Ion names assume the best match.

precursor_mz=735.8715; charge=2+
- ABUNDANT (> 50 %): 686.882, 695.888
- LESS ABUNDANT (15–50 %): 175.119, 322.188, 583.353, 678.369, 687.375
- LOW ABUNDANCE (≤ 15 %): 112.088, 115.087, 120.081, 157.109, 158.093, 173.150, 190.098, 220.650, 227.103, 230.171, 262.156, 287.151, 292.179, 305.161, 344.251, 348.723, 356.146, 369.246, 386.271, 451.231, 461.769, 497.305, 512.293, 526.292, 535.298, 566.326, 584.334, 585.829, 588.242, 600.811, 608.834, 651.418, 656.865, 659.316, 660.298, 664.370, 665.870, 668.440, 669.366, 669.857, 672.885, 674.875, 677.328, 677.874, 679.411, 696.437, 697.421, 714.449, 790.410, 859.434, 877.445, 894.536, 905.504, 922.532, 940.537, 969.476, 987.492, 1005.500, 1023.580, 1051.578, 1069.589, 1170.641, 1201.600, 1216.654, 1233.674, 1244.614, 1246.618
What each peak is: y1 at 175.12, y2 at 322.19, y3 at 451.23, y5 at 677.33, y6 at 790.41, b1 at 386.27, y1-H2O at 157.11, y1-NH3 at 158.09, y2-NH3 at 305.16, y5-H2O at 659.32, y5-NH3 at 660.30, y7-H3PO4 at 859.43, y8-H3PO4 at 987.49, b2-NH3 at 497.31, b3-H3PO4 at 583.35, b4-H3PO4 at 696.44, b4-H3PO4(2+) at 348.72, b6-H3PO4 at 922.53, b6-H3PO4(2+) at 461.77, b7-H3PO4 at 1051.58, b7-H3PO4(2+) at 526.29, precursor-H3PO4(2+) at 686.88, int. PE at 227.10, int. PEE at 356.15, Imm-R-NH3 at 112.09, Imm-F at 120.08, whole tag at 230.17
Candidate sequences: {"(tmt)-RQS(ph)IPEEFR": 0.99}
Mods: a TMT 6/10/11-plex tag on the N-terminus and phosphorylation on S3
Monoisotopic mass: 1469.7231 Da
Precursor error: +3.6 ppm
Organism: Mus musculus

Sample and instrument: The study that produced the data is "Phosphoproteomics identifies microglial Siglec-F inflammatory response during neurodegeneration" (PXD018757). The specimen is from Mus musculus. Sample details: method: TMT labelled, phosphopeptide enrichment, LC-MS/MS. Digestion was done with trypsin. Fragmentation mode: HCD.